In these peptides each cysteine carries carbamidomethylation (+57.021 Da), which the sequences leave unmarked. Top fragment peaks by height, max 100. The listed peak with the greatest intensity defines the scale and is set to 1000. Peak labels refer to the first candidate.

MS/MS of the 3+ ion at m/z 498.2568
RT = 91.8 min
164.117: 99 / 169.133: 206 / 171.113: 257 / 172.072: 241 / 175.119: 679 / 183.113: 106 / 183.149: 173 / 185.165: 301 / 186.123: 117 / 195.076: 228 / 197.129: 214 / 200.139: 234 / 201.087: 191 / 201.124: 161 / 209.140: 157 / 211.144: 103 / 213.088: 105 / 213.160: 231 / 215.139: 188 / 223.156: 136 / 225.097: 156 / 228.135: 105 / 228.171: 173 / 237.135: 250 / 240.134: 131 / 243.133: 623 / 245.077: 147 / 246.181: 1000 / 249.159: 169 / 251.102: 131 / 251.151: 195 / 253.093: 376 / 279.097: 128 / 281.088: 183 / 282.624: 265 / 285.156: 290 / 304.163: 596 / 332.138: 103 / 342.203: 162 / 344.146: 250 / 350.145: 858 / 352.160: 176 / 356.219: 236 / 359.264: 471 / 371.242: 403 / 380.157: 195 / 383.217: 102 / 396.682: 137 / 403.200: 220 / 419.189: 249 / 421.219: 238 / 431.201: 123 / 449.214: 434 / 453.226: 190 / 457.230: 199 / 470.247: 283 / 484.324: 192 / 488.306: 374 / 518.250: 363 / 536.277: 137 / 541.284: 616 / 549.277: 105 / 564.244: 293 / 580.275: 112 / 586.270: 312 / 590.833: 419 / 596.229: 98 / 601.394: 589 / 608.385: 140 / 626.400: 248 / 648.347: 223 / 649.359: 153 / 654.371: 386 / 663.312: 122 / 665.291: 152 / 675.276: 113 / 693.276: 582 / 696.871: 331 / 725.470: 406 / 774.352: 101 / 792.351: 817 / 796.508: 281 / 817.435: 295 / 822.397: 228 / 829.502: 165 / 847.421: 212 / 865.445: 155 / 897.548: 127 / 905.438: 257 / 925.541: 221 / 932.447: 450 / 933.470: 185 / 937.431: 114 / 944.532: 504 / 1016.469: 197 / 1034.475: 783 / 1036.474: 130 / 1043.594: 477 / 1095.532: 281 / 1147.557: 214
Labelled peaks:
y1+ 175.119
y3+ 383.217
y4+ 470.247
y5+ 541.284
y6+ 654.371
y7+ 817.435
y8+ 932.447
y9+ 1095.532
b2+ 171.113
b3+ 285.156
y4-NH3+ 453.226
Top hit: LGNLYDYLASHAR 0.90
Modifications: none; Theoretical neutral mass: 1491.7470 Da; Matched intensity: 14%; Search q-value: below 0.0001; Organism: Cupriavidus metallidurans; Neutral mass: 1491.749 Da; Residues the ladder does not order: L1-G2, H11-A12

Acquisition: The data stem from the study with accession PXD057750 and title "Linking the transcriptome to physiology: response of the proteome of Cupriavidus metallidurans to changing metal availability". Sample source (organism): Cupriavidus metallidurans CH34. Sample conditions: medium: Tris-buffered mineral salt medium with sodium gluconate. Protease for the digest: trypsin. Fragmentation: HCD; instrument: Orbitrap Exploris 480.